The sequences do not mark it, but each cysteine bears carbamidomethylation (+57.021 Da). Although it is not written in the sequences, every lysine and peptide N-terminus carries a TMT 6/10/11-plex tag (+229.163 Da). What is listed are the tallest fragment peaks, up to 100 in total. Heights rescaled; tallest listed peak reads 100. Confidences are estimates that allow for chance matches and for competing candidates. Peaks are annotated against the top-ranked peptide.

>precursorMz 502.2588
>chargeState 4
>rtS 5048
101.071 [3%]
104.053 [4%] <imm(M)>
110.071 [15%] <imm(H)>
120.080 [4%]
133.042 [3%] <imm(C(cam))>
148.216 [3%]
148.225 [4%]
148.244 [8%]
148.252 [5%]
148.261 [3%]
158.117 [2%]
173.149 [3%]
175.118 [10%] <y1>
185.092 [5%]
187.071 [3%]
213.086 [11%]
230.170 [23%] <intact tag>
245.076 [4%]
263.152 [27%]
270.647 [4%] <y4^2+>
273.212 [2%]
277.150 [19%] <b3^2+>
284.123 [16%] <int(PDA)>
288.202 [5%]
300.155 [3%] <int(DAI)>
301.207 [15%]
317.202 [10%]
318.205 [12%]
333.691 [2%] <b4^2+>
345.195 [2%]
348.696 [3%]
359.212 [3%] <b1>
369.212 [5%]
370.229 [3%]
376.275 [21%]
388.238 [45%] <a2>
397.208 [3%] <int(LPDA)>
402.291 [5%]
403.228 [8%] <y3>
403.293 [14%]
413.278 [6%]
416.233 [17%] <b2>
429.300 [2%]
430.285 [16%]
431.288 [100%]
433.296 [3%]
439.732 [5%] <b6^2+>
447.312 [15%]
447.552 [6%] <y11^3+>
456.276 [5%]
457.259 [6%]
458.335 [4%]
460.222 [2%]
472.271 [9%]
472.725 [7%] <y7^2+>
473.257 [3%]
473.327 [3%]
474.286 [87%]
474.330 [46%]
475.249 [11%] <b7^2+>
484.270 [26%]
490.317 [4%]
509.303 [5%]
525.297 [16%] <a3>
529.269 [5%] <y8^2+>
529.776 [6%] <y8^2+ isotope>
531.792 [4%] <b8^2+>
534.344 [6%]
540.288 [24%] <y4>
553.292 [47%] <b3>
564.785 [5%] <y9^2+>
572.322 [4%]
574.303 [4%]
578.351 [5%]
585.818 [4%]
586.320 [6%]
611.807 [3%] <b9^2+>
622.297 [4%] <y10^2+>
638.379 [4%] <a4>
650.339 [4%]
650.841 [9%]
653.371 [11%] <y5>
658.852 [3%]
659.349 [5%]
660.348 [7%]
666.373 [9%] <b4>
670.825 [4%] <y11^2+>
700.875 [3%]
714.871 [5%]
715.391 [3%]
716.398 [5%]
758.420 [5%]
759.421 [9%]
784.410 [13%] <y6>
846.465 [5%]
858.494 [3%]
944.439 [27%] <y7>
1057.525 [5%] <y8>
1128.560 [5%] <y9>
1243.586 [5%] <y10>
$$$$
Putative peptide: EGHLPDAICMIHVER
Confidence: near certain
Alternatives: -
PTMs: only the fixed ones
Molecular formula: C83[13C]4H141N24[15N]O25S2
Calculated monoisotopic mass: 2005.0076 Da
Error: -0.8 ppm
Protein match: Solute carrier family 7 member 7 (SLC7A7, A0ABI7XPK7)
Taxon: Felis catus
Order not fixed by the main ion series: V13-E14

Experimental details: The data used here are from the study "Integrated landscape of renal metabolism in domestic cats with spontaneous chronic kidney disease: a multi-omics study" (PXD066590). Source organism: Felis catus. Sample details: material: kidney cortex. The protein sample was treated with trypsin for digestion. Recorded on Orbitrap Fusion Lumos.